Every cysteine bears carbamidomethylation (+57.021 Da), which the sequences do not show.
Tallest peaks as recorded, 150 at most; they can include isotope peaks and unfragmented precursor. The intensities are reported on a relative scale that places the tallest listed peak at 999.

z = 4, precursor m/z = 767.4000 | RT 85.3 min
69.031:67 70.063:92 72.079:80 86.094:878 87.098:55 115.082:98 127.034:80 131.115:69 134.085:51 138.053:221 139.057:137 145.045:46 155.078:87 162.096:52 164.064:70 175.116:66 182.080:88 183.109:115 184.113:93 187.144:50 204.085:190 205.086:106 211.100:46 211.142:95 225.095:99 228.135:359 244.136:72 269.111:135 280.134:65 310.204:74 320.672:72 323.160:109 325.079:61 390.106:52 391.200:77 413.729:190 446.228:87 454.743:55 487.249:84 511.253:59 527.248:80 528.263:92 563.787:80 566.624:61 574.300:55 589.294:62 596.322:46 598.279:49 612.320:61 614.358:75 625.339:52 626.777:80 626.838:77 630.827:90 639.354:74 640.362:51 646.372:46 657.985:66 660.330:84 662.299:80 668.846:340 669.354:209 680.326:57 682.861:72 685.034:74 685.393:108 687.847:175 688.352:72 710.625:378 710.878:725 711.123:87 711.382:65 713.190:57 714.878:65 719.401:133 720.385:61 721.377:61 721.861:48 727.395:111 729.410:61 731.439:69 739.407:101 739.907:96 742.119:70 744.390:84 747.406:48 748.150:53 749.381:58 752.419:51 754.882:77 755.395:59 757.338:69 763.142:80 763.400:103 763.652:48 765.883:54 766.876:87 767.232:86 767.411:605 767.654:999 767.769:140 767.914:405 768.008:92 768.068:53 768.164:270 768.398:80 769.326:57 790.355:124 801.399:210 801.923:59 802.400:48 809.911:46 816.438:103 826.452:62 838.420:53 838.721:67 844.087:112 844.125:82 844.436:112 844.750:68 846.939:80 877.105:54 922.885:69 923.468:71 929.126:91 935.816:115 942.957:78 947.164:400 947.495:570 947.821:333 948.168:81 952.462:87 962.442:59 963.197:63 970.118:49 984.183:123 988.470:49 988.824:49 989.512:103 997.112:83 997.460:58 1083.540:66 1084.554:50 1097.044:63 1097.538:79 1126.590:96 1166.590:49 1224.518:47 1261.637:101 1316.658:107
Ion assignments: 175.116 = y1 +R; 320.672 = y5^2+; 727.395 = y6 +S; 826.452 = y7 +V; 413.729 = y7^2+; 1083.540 = y10 +AAD; 668.846 = y13^2+ +PGV; 446.228 = y13^3+; 754.882 = y15^2+ +AT; 846.939 = y17^2+ +IA; 1097.044 = y21^2+; 844.087 = y24^3+ +SHL; 877.105 = y25^3+ +V; 947.164 = y27^3+ +PL; 228.135 = b2 +LN; 687.847 = b12^2+; 744.390 = b13^2+ +I; 923.468 = y8-18; 660.330 = y13-17^2+; 838.420 = y17-17^2+; 988.470 = y19-17^2+; 763.142 = precursor-17^4+; 70.063 = immonium P; 72.079 = immonium V; 86.094 = immonium L/I; 87.098 = immonium L/I M+1; 688.352 = b12^2+ M+1; 763.400 = precursor-17^4+ M+1; 763.652 = precursor-17^4+ M+2; 947.495 = y27^3+ M+1; 1097.538 = y21^2+ M+1
Best candidate: LNPLVSHLSLYDIAATPGVAADVSHINTR with a sodium ion in place of a proton (+21.982 Da); the site is not settled [low, 40%]
Observed mass: 3065.571 Da

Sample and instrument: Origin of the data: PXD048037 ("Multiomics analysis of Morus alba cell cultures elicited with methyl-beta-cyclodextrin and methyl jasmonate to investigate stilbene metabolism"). This one is from Morus alba. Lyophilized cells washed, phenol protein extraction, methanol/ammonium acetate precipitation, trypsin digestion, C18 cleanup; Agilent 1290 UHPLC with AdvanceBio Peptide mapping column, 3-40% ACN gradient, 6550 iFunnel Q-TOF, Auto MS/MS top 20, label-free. The sample: material: suspension culture cells; extract: total protein, phenol extraction, tryptic digest. The proteins underwent trypsin digestion. The mass spectrometer used was 6550 iFunnel Q-TOF LC/MS, with CID as the fragmentation method.